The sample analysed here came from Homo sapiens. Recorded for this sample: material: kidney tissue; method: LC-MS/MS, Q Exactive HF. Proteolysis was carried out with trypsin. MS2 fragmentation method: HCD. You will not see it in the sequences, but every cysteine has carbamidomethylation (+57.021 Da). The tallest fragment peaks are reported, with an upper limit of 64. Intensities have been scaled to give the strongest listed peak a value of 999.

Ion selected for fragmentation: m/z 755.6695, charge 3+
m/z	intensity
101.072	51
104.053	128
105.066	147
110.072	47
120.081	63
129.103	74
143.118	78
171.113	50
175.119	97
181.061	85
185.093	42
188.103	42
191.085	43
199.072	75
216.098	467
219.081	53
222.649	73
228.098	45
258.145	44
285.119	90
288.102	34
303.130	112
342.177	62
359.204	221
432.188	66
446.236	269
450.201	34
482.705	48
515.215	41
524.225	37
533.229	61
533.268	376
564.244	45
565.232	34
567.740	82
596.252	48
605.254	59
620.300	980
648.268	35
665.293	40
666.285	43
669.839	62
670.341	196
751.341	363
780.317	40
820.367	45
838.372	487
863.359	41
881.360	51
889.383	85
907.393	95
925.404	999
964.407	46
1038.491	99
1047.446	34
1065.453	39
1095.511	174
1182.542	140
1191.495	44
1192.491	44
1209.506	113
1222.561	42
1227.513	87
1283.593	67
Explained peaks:
175.119 → y1 +R
359.204 → y3 +PS
446.236 → y4 +S
533.268 → y5 +S
620.300 → y6 +S
751.341 → y7 +M
838.372 → y8 +S
925.404 → y9 +S
1038.491 → y10 +I
1095.511 → y11 +G
1182.542 → y12 +S
1283.593 → y13 +T
216.098 → b2 +SQ
303.130 → b3 +S
450.201 → b4 +F
564.244 → b5 +N
665.293 → b6 +T
780.317 → b7 +D
881.360 → b8 +T
1227.513 → b12
342.177 → y3-NH3
820.367 → y8-H2O
907.393 → y9-H2O
199.072 → b2-NH3
285.119 → b3-H2O
432.188 → b4-H2O
648.268 → b6-NH3
863.359 → b8-H2O
964.407 → b9-H2O
1065.453 → b10-H2O
1209.506 → b12-H2O
188.103 → a2
143.118 → int(GI-CO)
171.113 → int(GI)
185.093 → int(SP)
191.085 → int(SM-CO)
219.081 → int(SM)
258.145 → int(SGI)
101.072 → immonium Q
104.053 → immonium M
120.081 → immonium F
Sequences that fit: {"SQSFNTDTTTSGISSMSSSPSR": "very high, 99%"}
Precursor neutral mass: 2263.987 Da